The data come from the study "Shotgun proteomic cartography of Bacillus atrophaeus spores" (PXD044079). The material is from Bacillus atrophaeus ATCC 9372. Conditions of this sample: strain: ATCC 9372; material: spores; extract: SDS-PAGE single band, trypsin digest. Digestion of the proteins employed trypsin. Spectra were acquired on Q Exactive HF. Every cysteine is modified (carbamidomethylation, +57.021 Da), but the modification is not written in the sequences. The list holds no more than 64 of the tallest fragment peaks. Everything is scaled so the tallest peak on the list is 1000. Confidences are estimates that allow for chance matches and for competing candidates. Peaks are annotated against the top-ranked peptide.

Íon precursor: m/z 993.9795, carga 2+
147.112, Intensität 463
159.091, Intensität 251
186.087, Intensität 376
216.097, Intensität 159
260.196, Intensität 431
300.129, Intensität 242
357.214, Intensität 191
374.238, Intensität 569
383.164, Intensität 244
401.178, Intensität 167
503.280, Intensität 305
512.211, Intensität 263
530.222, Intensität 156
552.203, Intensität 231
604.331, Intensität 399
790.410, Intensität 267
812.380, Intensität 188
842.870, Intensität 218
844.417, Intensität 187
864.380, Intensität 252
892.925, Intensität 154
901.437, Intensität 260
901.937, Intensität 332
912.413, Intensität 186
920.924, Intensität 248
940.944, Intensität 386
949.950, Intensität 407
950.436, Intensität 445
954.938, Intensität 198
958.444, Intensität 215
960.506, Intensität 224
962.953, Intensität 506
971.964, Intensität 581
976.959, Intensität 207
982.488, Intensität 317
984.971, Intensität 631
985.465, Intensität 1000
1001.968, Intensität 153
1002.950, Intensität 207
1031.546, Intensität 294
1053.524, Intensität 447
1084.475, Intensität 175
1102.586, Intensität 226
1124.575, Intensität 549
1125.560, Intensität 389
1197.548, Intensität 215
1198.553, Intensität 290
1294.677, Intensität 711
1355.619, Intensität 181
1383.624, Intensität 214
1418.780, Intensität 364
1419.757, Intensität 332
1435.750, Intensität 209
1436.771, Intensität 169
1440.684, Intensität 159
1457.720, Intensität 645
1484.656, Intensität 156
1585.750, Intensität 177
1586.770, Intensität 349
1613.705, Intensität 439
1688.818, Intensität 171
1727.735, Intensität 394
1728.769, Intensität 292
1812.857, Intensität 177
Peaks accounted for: 985.47 [parent-NH3^2], 984.97 [parent-H2O^2], 374.24 [y3], 147.11 [y1], 1613.71 [b15], 260.20 [y2], 949.95 [y17-NH3^2], 604.33 [y5], 1727.74 [b16], 186.09 [b2], 1586.77 [y14], 901.94 [y16^2 13C], 503.28 [y4], 1031.55 [y9], 1198.55 [b12 13C], 790.41 [y6], 901.44 [y16^2], 159.09 [imm. W], 383.16 [b4-H2O], 300.13 [b3], 552.20 [b5], 1102.59 [y10], 960.51 [y8], 1197.55 [b12], 1383.62 [b13], 1435.75 [y13], 357.21 [y3-NH3], 844.42 [y15^2], 1084.48 [b11], 401.18 [b4], 216.10 [NT internal], 1484.66 [b14], 892.93 [y16-NH3^2]
Top candidate: ANNTEYGLAAGLWTENLK + a sodium ion in place of a proton (+21.982 Da) (site open)
Confidence in the match: 90%
Not ruled out: -
Protein: Aldehyde dehydrogenase (BATR1942_08325, A0ABM5LXD2) | Location: 418-435 | Measured neutral mass: 1985.944 Da